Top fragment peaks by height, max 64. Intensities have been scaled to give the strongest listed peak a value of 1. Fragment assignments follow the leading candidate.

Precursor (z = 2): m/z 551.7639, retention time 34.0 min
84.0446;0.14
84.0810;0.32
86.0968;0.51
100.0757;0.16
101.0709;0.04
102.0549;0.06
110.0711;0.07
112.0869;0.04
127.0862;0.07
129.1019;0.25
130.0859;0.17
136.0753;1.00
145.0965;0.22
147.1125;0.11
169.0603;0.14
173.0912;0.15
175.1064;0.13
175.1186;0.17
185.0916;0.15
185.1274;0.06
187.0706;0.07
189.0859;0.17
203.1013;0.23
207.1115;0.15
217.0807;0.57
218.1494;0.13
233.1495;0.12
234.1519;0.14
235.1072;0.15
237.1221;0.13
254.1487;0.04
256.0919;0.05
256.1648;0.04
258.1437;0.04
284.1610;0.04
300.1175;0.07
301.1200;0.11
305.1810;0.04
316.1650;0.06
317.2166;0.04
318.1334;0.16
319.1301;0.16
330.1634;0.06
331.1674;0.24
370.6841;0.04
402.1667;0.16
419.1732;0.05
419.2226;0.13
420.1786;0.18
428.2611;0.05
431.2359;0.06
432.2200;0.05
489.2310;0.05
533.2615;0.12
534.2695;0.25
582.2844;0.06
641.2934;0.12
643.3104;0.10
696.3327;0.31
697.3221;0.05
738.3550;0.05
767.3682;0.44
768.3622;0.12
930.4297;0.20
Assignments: 147.1125 (y1 +K), 218.1494 (y2 +A), 305.1810 (y3 +S), 419.2226 (y4 +N), 582.2844 (y5 +Y), 696.3327 (y6 +N), 767.3682 (y7 +A), 930.4297 (y8 +Y), 173.0912 (b2 +AT), 129.1019 (y1-H2O), 130.0859 (y1-NH3), 145.0965 (a2), 84.0810 (immonium K-NH3), 136.0753 (immonium Y)
Proposed sequence: ATYANYNSAK - 99%
Mods: none
Precursor mass error: +3.8 ppm
Explained intensity: 37%
From protein: V-type proton ATPase subunit C (VMA5, P31412)
Species: Saccharomyces cerevisiae

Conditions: The sample was obtained from Saccharomyces cerevisiae. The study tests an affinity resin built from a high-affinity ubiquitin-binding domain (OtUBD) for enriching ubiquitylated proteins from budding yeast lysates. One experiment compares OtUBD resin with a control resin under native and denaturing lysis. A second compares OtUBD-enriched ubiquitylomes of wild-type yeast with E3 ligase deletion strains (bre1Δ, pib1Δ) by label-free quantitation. Digestion protease: trypsin. The instrument in this experiment was Q Exactive.